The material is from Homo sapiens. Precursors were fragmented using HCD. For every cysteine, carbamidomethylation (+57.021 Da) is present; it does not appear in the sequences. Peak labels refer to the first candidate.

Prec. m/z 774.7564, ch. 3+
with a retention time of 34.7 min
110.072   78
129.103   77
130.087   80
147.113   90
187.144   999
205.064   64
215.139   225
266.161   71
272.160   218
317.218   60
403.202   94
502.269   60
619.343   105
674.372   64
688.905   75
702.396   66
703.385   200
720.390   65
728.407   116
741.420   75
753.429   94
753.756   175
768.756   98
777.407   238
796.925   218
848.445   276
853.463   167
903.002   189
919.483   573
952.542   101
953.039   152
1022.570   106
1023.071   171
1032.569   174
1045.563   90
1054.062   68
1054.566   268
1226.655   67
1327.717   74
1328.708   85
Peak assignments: 110.072 Imm-H | 129.103 y1-H2O | 130.087 y1-NH3 | 147.113 y1 | 187.144 a2 | 205.064 int. GM[Oxidation] | 215.139 b2 | 266.161 int. HK | 272.160 b3 | 317.218 y3 | 403.202 int. GM[Oxidation]VV | 619.343 y6 | 702.396 b13++ | 703.385 y21+++ | 720.390 y7 | 728.407 y15++ | 753.429 precursor-CH4SO+++ | 768.756 precursor-H2O+++ | 777.407 y8 | 796.925 y16++ | 848.445 y9 | 853.463 y17++ | 903.002 y18++ | 919.483 y10 | 952.542 y19++ | 953.039 y19++ 13C | 1022.570 y21-CH4SO++ | 1023.071 y21-CH4SO++ 13C | 1032.569 y11 | 1045.563 y21-H2O++ | 1054.566 y21++ | 1226.655 y13 | 1327.717 y14
Putative peptide: TIGM[Oxidation]VVIHKTGHIAAGTSTNGIK
Reliability: 0.99
PTMs: oxidation on M4; Elemental formula: C100H172N30O31S; Theoretical neutral mass: 2321.2526 Da; Explained intensity: 90%; Backbone bonds with an ion: 17 of 22; Source protein: N(4)-(beta-N-acetylglucosaminyl)-L-asparaginase (AGA, P20933); Residues: 206-228; Protein's organism: Homo sapiens; Observed mass: 2321.247 Da; Residues whose order the peaks leave open: T1-I2, G11-H12, S18-N20, G21-I22